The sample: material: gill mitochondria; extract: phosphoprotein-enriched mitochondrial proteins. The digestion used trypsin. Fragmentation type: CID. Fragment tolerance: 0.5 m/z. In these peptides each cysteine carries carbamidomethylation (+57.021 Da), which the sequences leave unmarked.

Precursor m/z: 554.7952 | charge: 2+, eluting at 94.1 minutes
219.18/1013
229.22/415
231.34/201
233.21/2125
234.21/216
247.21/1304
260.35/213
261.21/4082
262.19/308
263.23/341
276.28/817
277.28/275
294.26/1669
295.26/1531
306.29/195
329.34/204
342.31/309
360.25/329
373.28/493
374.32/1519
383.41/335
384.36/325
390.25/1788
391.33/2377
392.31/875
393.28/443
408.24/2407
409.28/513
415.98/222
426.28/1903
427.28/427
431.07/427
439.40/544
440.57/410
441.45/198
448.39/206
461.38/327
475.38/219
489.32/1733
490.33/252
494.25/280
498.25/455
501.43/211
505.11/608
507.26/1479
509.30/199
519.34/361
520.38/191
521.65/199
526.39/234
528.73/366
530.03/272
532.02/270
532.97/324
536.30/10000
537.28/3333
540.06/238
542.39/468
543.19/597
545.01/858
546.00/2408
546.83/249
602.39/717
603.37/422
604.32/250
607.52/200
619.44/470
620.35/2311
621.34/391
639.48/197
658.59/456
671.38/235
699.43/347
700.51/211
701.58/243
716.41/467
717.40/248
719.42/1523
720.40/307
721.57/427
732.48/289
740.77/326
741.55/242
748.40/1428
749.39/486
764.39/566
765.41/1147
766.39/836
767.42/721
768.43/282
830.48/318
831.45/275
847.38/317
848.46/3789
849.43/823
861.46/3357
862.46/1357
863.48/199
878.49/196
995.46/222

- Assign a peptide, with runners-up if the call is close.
  IFEVINSMR
Assignment confidence: secure

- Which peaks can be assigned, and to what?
  233.21	a2
261.21	b2
306.29	y2
390.25	b3
489.32	b4
507.26	y4
546.00	precursor-H2O^2+
620.35	y5
621.34	y5 13C
699.43	b6-NH3
716.41	b6
717.40	b6 13C
719.42	y6
720.40	y6 13C
830.48	y7-H2O
848.46	y7
849.43	y7 13C
995.46	y8

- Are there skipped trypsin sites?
  None present.